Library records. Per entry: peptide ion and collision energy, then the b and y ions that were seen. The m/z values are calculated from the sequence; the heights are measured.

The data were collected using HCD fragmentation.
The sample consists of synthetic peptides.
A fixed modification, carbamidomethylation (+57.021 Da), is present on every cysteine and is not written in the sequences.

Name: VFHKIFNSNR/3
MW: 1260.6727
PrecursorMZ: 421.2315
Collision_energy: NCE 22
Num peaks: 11
247.144 8 b2
376.194 5 y3
384.203 2 b3
386.729 3 b6^2
439.746 10 y7^2
490.237 6 y4
508.275 100 y8^2
581.809 43 y9^2
637.305 6 y5
750.389 10 y6
878.484 5 y7

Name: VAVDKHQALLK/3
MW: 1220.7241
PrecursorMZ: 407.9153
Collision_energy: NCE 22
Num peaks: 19
147.113 7 y1
171.113 37 b2
260.197 4 y2
270.181 2 b3
325.685 1 b6^2
355.221 5 y6^2
373.281 2 y3
385.208 2 b4
389.714 2 b7^2
419.269 20 y7^2
425.233 2 b8^2
444.318 3 y4
476.782 21 y8^2
481.775 3 b9^2
526.317 100 y9^2
538.317 2 b10^2
561.835 92 y10^2
572.377 3 y5
709.436 6 y6

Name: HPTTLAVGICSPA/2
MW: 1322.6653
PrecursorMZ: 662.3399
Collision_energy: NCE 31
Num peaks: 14
187.108 100 y2
235.119 10 b2
274.140 21 y3
360.706 3 b7^2
389.216 7 b8^2
434.170 4 y4
445.758 4 b9^2
550.298 3 b5
621.336 10 b6
720.404 19 b7
777.425 24 b8
890.509 20 b9
1050.540 9 b10
1137.572 19 b11

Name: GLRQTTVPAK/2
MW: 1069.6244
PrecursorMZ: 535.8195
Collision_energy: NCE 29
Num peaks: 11
147.113 29 y1
218.150 11 y2
315.203 93 y3
327.214 3 b3
329.188 1 b6^2
414.271 1 y4
427.248 4 b8^2
556.320 1 b5
657.368 10 b6
756.436 100 b7
924.526 21 b9

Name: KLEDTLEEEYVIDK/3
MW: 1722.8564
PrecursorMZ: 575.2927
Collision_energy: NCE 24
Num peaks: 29
147.113 9 y1
242.186 1 b2
262.140 40 y2
319.181 11 y5^2
350.697 4 b6^2
371.229 7 b3
375.224 60 y3
383.703 2 y6^2
415.219 8 b7^2
448.224 5 y7^2
474.292 47 y4
479.740 6 b8^2
486.256 10 b4
512.745 4 y8^2
544.261 8 b9^2
569.287 41 y9^2
587.304 95 b5
625.793 4 b10^2
637.356 84 y5
675.327 2 b11^2
700.388 100 b6
766.398 61 y6
829.430 61 b7
895.441 86 y7
958.473 30 b8
1024.483 47 y8
1087.515 22 b9
1250.579 7 b10
1349.647 4 b11